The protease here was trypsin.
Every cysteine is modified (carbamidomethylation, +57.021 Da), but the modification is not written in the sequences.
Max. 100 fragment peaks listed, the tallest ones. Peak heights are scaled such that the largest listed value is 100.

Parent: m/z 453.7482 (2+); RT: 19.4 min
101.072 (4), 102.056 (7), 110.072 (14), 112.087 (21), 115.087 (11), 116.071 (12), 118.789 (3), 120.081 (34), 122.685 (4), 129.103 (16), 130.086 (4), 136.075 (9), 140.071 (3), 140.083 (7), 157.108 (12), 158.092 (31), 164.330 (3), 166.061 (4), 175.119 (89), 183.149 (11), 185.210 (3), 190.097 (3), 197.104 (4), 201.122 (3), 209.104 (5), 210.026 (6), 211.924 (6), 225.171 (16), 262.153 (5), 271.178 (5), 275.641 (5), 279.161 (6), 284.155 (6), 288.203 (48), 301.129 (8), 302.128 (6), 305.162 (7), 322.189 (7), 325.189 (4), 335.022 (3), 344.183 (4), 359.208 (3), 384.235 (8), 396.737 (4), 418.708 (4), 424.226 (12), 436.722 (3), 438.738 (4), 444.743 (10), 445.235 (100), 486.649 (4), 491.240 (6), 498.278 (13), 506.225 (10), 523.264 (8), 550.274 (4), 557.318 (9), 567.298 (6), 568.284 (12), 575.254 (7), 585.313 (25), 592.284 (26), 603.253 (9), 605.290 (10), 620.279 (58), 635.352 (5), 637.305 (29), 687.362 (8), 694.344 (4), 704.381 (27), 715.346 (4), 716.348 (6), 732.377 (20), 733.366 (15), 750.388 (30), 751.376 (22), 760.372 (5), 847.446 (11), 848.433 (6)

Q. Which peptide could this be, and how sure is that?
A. {"RINNSFR": "firm"}

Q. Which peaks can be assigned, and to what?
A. Imm-R-NH3 at 112.09 | Imm-F at 120.08 | y1-H2O at 157.11 | y1-NH3 at 158.09 | y1 at 175.12 | b5-H2O²⁺ at 284.16 | y2-NH3 at 305.16 | y2 at 322.19 | b3 at 384.24 | precursor-H2O²⁺ at 444.74 | precursor-NH3²⁺ at 445.24 | b4 at 498.28 | y4 at 523.26 | a5 at 557.32 | b5-H2O at 567.30 | b5-NH3 at 568.28 | b5 at 585.31 | y5-NH3 at 620.28 | y5 at 637.31 | a6 at 704.38 | b6-NH3 at 715.35 | b6 at 732.38 | y6-NH3 at 733.37 | y6 at 750.39

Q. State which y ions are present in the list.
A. y1, y2, y4, y5 and y6.

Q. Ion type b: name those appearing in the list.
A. b3, b4, b5 and b6.